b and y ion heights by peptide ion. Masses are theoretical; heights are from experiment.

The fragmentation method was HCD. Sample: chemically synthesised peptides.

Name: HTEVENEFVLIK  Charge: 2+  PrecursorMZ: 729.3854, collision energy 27
147.113; 80 y1
239.114; 100 b2
260.197; 80 y2
373.281; 60 y3
543.249; 20 b9(2+)
656.333; 40 b11(2+)
839.353; 40 b7
986.421; 60 b8
991.546; 20 y8
1085.490; 60 b9
1198.574; 60 b10
1219.657; 60 y10
1320.705; 40 y11

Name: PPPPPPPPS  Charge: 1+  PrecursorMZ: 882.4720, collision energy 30
195.113; 8 b2
203.103; 6 y2
292.166; 3 b3
300.155; 38 y3
389.218; 2 b4
397.208; 41 y4
494.261; 100 y5
591.314; 35 y6
688.366; 43 y7
785.419; 5 y8

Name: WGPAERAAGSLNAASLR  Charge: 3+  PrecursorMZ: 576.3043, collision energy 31
175.119; 6 y1
244.108; 7 b2
288.203; 1 y2
316.180; 1 y6(2+)
341.161; 2 b3
375.235; 8 y3
446.272; 18 y4
492.238; 1 b10(2+)
517.309; 16 y5
593.836; 6 y12(2+)
631.352; 26 y6
658.357; 5 y13(2+)
693.876; 11 y14(2+)
742.402; 71 y15(2+)
744.436; 3 y7
770.913; 100 y16(2+)
831.468; 1 y8
888.490; 5 y9
959.527; 1 y10
983.469; 2 b10
1030.564; 2 y11
1096.553; 2 b11

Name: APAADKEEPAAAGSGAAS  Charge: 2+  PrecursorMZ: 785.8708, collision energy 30
169.097; 42 b2
177.087; 26 y2
240.134; 50 b3
311.171; 33 b4
449.199; 26 y6
490.738; 17 b10(2+)
520.236; 20 y7
526.256; 41 b11(2+)
561.775; 47 b12(2+)
590.286; 36 b13(2+)
591.273; 17 y8
633.802; 24 b14(2+)
662.310; 81 y9
683.336; 16 b7
697.831; 75 b16(2+)
733.350; 32 b17(2+)
759.363; 38 y10
812.378; 100 b8
980.468; 42 b10
1051.505; 58 b11
1122.543; 51 b12
1179.564; 20 b13
1331.607; 16 y15